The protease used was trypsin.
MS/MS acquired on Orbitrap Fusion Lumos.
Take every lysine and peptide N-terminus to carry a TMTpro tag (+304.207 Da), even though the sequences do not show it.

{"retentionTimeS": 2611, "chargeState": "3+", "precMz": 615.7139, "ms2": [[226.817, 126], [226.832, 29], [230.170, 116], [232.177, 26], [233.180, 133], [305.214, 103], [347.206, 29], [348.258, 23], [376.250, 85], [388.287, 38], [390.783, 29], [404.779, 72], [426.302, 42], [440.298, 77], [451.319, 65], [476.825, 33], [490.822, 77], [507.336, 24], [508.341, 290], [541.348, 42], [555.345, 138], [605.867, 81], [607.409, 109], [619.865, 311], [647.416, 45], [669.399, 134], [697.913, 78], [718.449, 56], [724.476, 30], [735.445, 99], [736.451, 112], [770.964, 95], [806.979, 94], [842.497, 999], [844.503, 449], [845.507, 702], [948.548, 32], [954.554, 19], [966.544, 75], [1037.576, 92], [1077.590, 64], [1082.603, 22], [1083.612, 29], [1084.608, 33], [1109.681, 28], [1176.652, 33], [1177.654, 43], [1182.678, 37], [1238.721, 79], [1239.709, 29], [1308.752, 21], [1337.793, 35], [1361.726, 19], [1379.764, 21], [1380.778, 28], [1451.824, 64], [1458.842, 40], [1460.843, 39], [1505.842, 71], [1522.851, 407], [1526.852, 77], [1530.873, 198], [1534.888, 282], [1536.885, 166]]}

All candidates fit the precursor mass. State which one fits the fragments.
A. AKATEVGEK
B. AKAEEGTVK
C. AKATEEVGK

It's C: AKATEEVGK. b and y ion matches: 12 for A, 8 for B and 18 for C.

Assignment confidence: firm
Peak labels:
305.21  whole tag
348.26  a1
376.25  b1
404.78  b2 2+
440.30  b3 2+
451.32  y1
490.82  b4 2+
508.34  y2
555.35  b5 2+
607.41  y3
619.87  b6 2+
669.40  b7 2+
697.91  b8 2+
735.45  y8 2+
736.45  y4
966.54  y6
1037.58  y7
1109.68  b5
1238.72  b6
1337.79  b7